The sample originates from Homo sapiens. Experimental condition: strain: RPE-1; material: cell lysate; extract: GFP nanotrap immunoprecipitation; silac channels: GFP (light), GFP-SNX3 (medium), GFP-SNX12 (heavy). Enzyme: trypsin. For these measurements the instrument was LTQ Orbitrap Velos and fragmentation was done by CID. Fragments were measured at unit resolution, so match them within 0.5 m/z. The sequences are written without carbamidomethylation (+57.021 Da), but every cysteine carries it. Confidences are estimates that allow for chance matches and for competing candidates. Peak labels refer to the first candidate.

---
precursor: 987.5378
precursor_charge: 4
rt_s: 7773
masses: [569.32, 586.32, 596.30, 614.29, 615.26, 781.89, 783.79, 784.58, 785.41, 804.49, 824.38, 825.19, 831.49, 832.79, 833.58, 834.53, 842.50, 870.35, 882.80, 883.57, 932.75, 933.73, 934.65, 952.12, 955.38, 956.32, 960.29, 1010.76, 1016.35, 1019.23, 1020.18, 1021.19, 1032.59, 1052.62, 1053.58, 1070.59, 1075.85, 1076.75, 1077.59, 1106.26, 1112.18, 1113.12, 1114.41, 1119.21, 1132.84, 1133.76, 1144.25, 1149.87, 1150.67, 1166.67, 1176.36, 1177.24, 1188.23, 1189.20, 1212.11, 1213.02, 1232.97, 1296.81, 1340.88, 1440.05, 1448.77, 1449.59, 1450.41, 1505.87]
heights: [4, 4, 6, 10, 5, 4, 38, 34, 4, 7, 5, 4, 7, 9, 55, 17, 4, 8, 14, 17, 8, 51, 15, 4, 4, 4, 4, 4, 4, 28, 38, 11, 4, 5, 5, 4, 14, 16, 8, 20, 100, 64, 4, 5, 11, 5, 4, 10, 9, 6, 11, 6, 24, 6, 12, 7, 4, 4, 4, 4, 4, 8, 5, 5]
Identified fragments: 804.49 y6; 833.58 y14 2+; 1075.85 y19 2+; 1176.36 y21 2+ +SL; 1232.97 y22 2+ +L; 1448.77 y26 2+; 1112.18 y30 3+; 1149.87 y31 3+ +I; 1188.23 y32 3+ +D; 1212.11 y33 3+ +A; 614.29 b7; 824.38 b9 +PI; 596.30 b7-H2O; 933.73 y7 or y16 2+; 1132.84 y20 2+ or b23-H2O 2+; 615.26 b7 isotope
Candidate sequences:
1) VGSAADIPINISETDLSLLTATVVPPSGR[Label:13C(6)15N(4)]EEPCLLK[Label:13C(6)15N(2)]R[Label:13C(6)15N(4)], 99%
Formula: C152[13C]18H288N36[15N]10O57S
Calculated monoisotopic mass: 3946.1080 Da
Explained intensity: 40%
Backbone bonds with an ion: 11 of 36
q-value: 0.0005
Protein match: Filamin-A (FLNA, P21333)
Position in protein: 1965-2001
Species: Homo sapiens
Precursor neutral mass: 3946.122 Da
Order not fixed by the main ion series: V1-A4, P8-I9, N10-I11, S12-D15, S17-L18, L19-V23, V24-E31, P32-R37